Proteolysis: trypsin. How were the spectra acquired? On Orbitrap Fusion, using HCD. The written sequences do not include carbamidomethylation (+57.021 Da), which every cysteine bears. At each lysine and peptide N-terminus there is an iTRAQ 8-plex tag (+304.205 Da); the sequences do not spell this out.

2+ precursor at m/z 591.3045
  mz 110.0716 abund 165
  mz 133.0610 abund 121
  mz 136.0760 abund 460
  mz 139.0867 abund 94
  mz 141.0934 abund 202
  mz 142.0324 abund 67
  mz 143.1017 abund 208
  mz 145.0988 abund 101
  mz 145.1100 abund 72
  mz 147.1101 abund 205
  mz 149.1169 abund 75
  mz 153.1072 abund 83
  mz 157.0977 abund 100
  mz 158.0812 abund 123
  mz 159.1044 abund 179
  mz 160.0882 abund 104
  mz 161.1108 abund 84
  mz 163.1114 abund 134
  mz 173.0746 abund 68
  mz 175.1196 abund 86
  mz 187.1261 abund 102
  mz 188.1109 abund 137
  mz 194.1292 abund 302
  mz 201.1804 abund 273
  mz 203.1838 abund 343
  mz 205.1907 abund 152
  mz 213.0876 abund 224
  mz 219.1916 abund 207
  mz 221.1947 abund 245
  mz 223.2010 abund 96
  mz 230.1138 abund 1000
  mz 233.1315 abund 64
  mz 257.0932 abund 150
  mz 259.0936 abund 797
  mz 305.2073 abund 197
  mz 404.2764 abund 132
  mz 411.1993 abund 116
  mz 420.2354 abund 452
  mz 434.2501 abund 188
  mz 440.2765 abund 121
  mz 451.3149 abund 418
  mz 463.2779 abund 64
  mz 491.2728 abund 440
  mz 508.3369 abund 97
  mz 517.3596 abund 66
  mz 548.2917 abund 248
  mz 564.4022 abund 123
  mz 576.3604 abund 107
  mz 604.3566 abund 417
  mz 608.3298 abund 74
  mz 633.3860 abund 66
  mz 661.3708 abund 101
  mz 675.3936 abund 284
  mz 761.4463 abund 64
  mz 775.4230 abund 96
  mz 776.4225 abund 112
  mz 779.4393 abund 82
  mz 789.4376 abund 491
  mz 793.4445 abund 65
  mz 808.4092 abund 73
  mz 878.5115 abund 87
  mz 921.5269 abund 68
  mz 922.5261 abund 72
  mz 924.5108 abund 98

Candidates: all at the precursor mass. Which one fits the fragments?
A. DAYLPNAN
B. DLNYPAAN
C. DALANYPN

Result: C, DALANYPN.

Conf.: almost certain
Explained peaks: y1 at 133.0610; imm(Y) at 136.0760; y2-NH3 at 213.0876; y2 at 230.1138; b1 at 420.2354; a2 at 463.2779; b2 at 491.2728; a3 at 576.3604; b3 at 604.3566; b4 at 675.3936; a5 at 761.4463; b5 at 789.4376